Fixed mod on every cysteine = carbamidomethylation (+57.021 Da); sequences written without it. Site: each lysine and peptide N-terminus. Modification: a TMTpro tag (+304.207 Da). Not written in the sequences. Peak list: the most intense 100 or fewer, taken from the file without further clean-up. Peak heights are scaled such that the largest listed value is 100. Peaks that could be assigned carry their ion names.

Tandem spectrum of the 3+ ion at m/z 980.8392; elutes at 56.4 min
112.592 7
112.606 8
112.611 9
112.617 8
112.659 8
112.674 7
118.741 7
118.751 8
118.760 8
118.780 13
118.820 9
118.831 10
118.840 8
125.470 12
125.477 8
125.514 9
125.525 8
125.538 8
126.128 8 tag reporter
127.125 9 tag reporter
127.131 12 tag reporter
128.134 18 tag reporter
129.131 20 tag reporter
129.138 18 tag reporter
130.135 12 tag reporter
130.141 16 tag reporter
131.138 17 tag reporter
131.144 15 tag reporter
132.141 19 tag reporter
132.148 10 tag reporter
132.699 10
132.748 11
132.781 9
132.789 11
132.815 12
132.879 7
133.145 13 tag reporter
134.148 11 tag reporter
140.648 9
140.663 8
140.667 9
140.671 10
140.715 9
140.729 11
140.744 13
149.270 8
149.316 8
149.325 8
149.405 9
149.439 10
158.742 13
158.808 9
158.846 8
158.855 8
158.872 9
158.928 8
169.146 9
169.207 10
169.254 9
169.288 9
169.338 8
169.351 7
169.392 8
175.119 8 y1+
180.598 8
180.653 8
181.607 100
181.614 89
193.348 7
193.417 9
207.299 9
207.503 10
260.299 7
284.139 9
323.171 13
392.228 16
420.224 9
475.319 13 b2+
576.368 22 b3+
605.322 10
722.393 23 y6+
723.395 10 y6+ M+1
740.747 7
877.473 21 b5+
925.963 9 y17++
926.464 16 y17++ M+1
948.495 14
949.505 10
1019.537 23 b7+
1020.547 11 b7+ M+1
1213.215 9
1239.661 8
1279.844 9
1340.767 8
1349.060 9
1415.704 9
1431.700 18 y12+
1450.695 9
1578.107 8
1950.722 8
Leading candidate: GLTWDAAAPPGPAPWEAPEPPQPQR, 90%
Modified residues: only the fixed ones; Chemical formula: C129[13C]7H199N33[15N]2O38; Error: +2.3 ppm; Residues the ladder does not order: G1-L2, W4-D5, P9-A13, P14-E19, P20-Q24

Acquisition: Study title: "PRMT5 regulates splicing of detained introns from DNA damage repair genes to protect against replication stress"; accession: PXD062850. Species: Homo sapiens. Experimental condition: material: Merkel cell carcinoma cells. The protein sample was treated with trypsin for digestion. Mass spectrometer: Orbitrap Eclipse. Fragmentation method: HCD.